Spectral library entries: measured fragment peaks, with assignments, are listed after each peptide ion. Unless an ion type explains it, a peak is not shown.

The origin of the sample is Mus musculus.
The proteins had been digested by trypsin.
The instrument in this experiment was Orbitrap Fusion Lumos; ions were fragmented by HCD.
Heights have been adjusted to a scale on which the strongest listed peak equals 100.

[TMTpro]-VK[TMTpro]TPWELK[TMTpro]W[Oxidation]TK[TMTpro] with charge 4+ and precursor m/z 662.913
159.092 8 imm. W
305.215 57 whole tag
368.720 10 y3-H2O^2
404.284 24 b1
451.321 100 y1
469.321 33 b3^2
552.369 19 y2
593.875 9 y4^2
610.886 10 b5^2
632.403 24 b8^3
658.412 10 parent-H2O^4
675.408 28 b6^2
731.951 12 b7^2
736.433 85 y3-H2O
754.444 16 y3
836.585 7 b2
856.503 16 y8^2
937.631 8 b3
Confidence: 90%

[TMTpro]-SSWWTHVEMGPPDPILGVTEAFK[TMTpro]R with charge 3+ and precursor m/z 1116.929
110.071 65 imm. H
155.082 10 int GP
175.119 10 y1
209.140 12 int HV-CO
211.119 9 int TH-CO
237.135 9 int HV
239.114 14 int TH
310.140 35 int PPD
392.248 21 b1
479.280 18 b2
520.276 11 int PPDPI
536.270 20 b6-H2O^2
545.277 90 b6^2
594.811 38 b7^2
637.365 17 a3
659.331 63 b8^2
665.360 43 b3
753.368 15 b10^2
767.966 68 y11^2
823.438 36 a4
825.526 26 y4
851.440 57 b4
898.927 12 b13-H2O^2
907.928 16 b13^2
922.533 48 y14^2
934.478 39 b5-H2O
952.486 100 b5
1055.618 33 y6
1061.544 12 a6
1062.549 13 a6 iso1
1071.536 12 b6-H2O
1089.549 34 b6
1154.689 11 y7
1188.616 22 b7
1211.715 54 y8
1317.656 31 b8
1324.789 28 y9
1505.706 15 b10
1517.906 12 y11-NH3
1534.932 78 y11
1747.007 15 y13
Confidence: 99%

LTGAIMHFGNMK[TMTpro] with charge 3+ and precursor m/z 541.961
104.053 5 imm. M
110.071 40 imm. H
120.081 7 imm. F
159.077 10 int TG
187.144 71 a2
197.129 12 b2-H2O
215.139 28 b2
230.114 19 int TGA
241.112 10 int MH-CO
242.150 19 int GAI
254.150 17 b3-H2O
257.140 11 int HF-CO
269.107 29 int MH
272.160 5 b3
285.135 18 int HF
305.215 10 whole tag
315.203 10 a4
343.198 10 b4
382.191 10 int IMH
416.175 11 int MHF
451.321 67 y1
510.769 6 y6-NH3^2
519.281 55 y6^2
576.288 7 y7-NH3^2
582.362 27 y2
584.801 18 y7^2
641.344 10 y8^2
676.862 6 y9^2
696.405 18 y3
696.861 5 y10-NH3^2
705.373 31 y10^2
736.399 8 y4-NH3
753.426 100 y4
755.896 18 y11^2
883.473 8 y5-NH3
900.495 90 y5
1037.554 28 y6
1168.592 7 y7
Confidence: 99%